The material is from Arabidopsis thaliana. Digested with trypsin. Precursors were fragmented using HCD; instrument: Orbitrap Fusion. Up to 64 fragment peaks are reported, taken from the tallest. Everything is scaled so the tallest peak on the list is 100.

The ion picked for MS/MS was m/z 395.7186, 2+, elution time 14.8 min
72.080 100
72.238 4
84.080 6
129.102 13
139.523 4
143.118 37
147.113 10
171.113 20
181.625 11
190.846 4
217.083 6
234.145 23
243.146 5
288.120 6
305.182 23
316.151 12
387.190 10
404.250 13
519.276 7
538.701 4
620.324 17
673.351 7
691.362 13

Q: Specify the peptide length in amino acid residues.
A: Its length is 8 residues.

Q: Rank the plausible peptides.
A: VATDVASK
Probability correct: 0.99

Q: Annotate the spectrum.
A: 147.113 is y1 | 234.145 is y2 | 305.182 is y3 | 404.250 is y4 | 519.276 is y5 | 620.324 is y6 | 691.362 is y7 | 171.113 is b2 | 387.190 is b4 | 129.102 is y1-H2O | 673.351 is y7-H2O | 143.118 is a2 | 217.083 is internal-TD | 288.120 is internal-ATD | 316.151 is internal-TDV | 72.080 is imm(V) | 84.080 is imm(K-NH3)

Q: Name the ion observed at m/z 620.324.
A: The ion y6 gives the peak at m/z 620.324; it corresponds to the last 6 residues (TDVASK), charge 1+.

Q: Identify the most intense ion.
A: The peak at m/z 72.080 is assigned to imm(V), which represents the immonium ion of valine.

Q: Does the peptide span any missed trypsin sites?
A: Count: 0.

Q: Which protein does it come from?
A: Putative DEAD-box ATP-dependent RNA helicase 43 (RH43, Q9SZB4), residues 403 to 410; the same sequence is also encoded elsewhere (other genes: 6).